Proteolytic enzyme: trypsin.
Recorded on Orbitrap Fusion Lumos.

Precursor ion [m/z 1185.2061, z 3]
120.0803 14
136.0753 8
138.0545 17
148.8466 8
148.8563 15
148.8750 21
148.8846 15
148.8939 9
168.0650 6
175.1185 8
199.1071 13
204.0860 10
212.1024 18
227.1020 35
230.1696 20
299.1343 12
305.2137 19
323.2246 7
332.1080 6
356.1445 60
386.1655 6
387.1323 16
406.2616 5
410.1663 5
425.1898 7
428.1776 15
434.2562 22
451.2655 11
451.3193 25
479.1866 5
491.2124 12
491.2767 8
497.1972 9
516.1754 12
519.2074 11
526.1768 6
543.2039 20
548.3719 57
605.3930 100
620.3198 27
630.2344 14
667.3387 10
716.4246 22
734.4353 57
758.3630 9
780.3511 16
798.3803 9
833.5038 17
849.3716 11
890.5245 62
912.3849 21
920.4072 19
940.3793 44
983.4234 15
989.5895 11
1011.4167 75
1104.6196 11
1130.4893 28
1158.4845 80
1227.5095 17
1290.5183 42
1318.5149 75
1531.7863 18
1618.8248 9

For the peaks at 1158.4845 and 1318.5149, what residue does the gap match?
The gap is 160.0304, which matches cysteine (C) with carbamidomethylation, residue mass 160.0306.

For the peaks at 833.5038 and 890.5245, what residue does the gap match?
Between the peaks lies a gap of 57.0207, matching glycine (G), for which the residue mass is 57.0215.

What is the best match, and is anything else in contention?
[TMTpro]-EGEC[Carbamidomethyl]C[Carbamidomethyl]AFC[Carbamidomethyl]PEEYVSPNSEDVGVEGPK[TMTpro]
Estimated confidence: 99%

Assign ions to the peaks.
605.3930 is y3+, 1158.4845 is b7+, 1011.4167 is b6+, 1318.5149 is b8+, 890.5245 is y6+, 356.1445 is int(PEE), 548.3719 is y2+, 734.4353 is y4+, 940.3793 is b5+, 1290.5183 is a8+, 227.1020 is int(PE), 1130.4893 is a7+, 620.3198 is b3+, 451.3193 is y1+, 716.4246 is y4-H2O+, 434.2562 is b1+, 912.3849 is a5+, 543.2039 is int(PNSED), 305.2137 is cleaved tag, 212.1024 is int(PN), 1531.7863 is y12+, 833.5038 is y5+, 780.3511 is b4+, 387.1323 is int(C[Carbamidomethyl]PE), 983.4234 is a6+, 428.1776 is int(PNSE), 120.0803 is imm. F, 199.1071 is int(PE-CO), 299.1343 is int(SPN), 516.1754 is int(C[Carbamidomethyl]PEE), 519.2074 is int(PEEY), 989.5895 is y7+, 1104.6196 is y8+, 1618.8248 is y13+, 491.2767 is b2+, 136.0753 is imm. Y, 332.1080 is int(SED), 386.1655 is int(SPNS), 406.2616 is a1+

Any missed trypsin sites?
No missed cleavages.

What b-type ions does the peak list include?
b1, b2, b3, b4, b5, b6, b7 and b8.

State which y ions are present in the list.
y1, y2, y3, y4, y5, y6, y7, y8, y12 and y13.

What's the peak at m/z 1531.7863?
The ion y12+ gives the peak at m/z 1531.7863; it corresponds to the last 12 residues (PNSEDVGVEGPK), charge 1+.